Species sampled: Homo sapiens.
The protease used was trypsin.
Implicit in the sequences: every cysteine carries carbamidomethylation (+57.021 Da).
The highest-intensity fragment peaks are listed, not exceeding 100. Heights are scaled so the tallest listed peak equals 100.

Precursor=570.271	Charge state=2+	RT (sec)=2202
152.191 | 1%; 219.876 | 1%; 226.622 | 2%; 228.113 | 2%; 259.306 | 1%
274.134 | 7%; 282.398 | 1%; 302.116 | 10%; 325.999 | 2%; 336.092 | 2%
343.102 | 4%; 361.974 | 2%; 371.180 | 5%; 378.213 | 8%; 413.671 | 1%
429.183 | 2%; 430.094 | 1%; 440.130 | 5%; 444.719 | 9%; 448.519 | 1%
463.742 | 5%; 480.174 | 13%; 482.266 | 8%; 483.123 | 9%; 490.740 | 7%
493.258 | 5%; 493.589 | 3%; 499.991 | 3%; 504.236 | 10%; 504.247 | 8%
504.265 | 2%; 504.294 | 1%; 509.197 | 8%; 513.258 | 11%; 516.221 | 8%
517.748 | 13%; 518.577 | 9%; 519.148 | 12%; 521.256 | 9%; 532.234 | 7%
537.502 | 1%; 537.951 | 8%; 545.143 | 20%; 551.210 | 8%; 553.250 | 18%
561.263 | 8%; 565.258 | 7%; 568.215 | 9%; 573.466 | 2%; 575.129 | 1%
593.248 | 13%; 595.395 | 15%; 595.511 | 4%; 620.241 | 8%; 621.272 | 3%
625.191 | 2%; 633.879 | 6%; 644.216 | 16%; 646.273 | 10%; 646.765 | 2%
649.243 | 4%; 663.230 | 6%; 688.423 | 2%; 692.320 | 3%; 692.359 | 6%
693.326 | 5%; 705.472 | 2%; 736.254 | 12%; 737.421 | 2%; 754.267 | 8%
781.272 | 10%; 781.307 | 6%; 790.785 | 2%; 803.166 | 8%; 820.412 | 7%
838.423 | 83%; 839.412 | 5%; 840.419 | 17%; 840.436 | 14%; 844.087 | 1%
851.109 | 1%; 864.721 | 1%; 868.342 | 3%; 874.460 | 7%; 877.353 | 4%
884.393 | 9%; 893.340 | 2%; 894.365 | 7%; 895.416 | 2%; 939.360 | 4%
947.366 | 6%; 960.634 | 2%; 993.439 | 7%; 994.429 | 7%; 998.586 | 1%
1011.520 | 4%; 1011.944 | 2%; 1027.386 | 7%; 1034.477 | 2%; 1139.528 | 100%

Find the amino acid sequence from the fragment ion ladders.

Precursor neutral mass is 1138.527 Da (m/z 570.271, charge state 2+).

Series: b; read from: N-terminus; start: a proton (1.007):
b2 302.116: +301.109 = a gap, perhaps D + W
b3 545.143: +243.027 = Y(+79.97)
b4 644.216: +99.073 = V
b5 781.272: +137.056 = H
b6 894.365: +113.093 = L/I
b7 993.439: +99.074 = V
Subtract the last b ion from the whole peptide (MH+, less water): 128.09 = K

Putting the steps together: [301.109 Da]Y(ph)VHLVK. This is not a full sequence. L = Leu or Ile.

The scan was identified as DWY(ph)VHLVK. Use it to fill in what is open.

301.109 Da is DW, whose residues add up to 301.106.
The peptide's calculated mass is 1138.521 Da.

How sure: secure, 99%
Identified fragments:
| m/z | ion |
|---|---|
| 302.12 | b2+ |
| 504.24 | y7-NH3++ |
| 545.14 | b3+ |
| 561.26 | p-H2O++ |
| 593.25 | internal Y(ph)VHL |
| 595.40 | y5+ |
| 644.22 | b4+ |
| 781.27 | b5+ |
| 838.42 | y6+ |
| 894.37 | b6+ |
| 993.44 | b7+ |
| 1139.53 | p+ |